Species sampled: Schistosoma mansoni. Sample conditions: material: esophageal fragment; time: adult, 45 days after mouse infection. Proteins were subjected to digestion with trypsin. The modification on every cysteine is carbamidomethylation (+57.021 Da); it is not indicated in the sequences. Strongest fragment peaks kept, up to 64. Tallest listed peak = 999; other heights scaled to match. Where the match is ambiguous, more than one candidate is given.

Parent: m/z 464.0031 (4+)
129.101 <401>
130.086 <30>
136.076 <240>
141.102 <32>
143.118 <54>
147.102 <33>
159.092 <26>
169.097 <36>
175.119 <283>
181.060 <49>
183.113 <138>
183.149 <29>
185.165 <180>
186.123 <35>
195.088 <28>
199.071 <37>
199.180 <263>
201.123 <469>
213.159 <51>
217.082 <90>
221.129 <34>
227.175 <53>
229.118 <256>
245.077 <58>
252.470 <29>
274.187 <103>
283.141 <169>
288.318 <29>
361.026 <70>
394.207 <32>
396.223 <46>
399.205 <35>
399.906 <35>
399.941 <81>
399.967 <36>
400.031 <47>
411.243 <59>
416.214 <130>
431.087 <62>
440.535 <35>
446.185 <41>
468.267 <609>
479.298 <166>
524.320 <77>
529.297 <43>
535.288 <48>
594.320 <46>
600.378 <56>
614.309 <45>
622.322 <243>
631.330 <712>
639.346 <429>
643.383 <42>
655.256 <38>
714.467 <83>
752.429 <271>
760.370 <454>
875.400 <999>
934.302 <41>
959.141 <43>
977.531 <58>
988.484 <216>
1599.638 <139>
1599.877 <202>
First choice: DLKPANILLDEYGHVR
Assignment confidence: 99%
Modifications: none; Molecular formula: C83H133N23O25; Calculated monoisotopic mass: 1851.9843 Da; Explained intensity: 68%; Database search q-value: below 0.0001; Protein match: Protein-serine/threonine kinase (A0A3Q0KV99); Residues: 322-337; Stretches of unproven order: D1-L2, K3-N6
Interpreted peaks:
y7+: 875.400
y5+: 631.330
y4+: 468.267
a2+: 201.123
y6+: 760.370
b6+: 639.346
y1+: 175.119
b7+: 752.429
int IL-CO: 199.180
b2+: 229.118
b6-NH3+: 622.322
imm(Y): 136.076
y8+: 988.484
int PAN: 283.141
y2+: 274.187
int DE-CO: 217.082
y3+: 411.243
int DE: 245.077
int IL: 227.175
int PANI: 396.223
y5-NH3+: 614.309
int PA: 169.097
int PA-CO: 141.102
int GH: 195.088